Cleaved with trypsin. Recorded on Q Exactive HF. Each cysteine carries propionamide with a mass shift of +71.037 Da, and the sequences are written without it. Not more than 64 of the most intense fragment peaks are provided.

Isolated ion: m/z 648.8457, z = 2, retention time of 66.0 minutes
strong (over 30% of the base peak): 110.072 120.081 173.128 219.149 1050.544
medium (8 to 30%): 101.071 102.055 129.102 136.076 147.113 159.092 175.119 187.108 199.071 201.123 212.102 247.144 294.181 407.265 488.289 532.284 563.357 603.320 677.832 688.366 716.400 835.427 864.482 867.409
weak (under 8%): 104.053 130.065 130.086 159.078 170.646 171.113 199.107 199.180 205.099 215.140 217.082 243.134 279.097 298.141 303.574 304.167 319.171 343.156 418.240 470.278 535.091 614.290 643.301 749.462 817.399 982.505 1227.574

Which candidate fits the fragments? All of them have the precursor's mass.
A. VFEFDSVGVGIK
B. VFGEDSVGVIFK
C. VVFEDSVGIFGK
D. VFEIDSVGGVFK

Candidate B: VFGEDSVGVIFK.

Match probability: 99%
Annotated peaks: 147.11 -> y1; 294.18 -> y2; 407.27 -> y3; 563.36 -> y5; 749.46 -> y7; 864.48 -> y8; 1050.54 -> y10; 247.14 -> b2; 304.17 -> b3; 129.10 -> y1-H2O; 130.09 -> y1-NH3; 219.15 -> a2; 187.11 -> internal SV; 205.10 -> internal FG; 102.06 -> Imm-E; 120.08 -> Imm-F